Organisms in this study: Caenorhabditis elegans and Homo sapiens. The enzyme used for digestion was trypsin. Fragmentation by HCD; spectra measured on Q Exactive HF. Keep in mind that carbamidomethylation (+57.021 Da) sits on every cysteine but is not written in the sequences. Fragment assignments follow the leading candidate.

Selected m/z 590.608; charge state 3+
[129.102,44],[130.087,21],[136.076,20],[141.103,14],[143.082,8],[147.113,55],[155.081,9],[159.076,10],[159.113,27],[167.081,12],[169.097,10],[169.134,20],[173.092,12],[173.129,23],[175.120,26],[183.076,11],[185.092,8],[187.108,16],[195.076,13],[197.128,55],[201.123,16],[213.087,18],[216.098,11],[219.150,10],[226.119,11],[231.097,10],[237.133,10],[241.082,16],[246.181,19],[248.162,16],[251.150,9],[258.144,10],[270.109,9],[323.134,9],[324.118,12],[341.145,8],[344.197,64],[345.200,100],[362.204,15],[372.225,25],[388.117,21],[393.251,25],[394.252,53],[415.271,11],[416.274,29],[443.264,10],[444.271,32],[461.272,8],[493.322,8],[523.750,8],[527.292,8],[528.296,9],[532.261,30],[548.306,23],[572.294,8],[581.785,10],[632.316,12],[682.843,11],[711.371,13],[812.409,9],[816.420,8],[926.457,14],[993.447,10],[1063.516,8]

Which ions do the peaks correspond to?
- y1 +K, 147.113
- y2 +T, 248.162
- y3 +N, 362.204
- y4 +V, 461.272
- y5 +S, 548.306
- y6 +Y, 711.371
- y7 +T, 812.409
- y8 +N, 926.457
- y9 +H, 1063.516
- y9 2+, 532.261
- y10 2+ +V, 581.785
- y11 2+ +T, 632.316
- y12 2+ +T, 682.843
- y1-H2O, 129.102
- y1-NH3, 130.087
- y3-H2O, 344.197
- y3-NH3 2+, 173.092
- y4-H2O, 443.264
- y9-NH3 2+, 523.750
- b2-H2O, 241.082
- b3-H2O, 388.117
- a2, 231.097
- immonium Y, 136.076

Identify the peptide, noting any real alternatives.
EEM(+15.99)TTVHNTYSVNTK
Match probability: 99%

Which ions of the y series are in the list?
y1, y2, y3, y4, y5, y6, y7, y8, y9, y10, y11 and y12.